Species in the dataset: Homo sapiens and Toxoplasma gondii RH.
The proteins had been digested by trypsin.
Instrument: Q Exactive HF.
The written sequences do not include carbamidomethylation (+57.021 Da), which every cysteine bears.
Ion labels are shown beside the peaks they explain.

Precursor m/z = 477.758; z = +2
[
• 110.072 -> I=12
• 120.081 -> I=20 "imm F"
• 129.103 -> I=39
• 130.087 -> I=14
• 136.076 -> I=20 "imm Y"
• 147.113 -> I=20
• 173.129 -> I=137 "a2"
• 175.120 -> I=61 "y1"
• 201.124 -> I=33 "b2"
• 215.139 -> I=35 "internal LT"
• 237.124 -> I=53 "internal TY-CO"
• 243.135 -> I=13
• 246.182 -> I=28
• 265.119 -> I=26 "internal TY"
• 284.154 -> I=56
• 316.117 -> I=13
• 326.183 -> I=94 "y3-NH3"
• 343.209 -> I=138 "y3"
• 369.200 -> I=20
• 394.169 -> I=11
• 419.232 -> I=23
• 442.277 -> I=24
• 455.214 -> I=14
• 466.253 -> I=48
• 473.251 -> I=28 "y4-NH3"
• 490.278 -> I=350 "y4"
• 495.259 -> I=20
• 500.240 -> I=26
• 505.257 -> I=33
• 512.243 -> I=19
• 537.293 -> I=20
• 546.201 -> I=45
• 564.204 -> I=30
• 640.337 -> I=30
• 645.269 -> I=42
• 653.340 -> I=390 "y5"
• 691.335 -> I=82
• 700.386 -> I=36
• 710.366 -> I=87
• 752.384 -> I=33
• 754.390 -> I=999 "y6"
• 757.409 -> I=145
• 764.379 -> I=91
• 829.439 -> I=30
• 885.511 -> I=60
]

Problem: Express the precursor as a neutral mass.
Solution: Applying (m/z − 1.00728) × 2 yields 953.501 Da.

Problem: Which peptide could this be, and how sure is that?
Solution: SLTYFPAR, probability 0.99

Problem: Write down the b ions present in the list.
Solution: b2.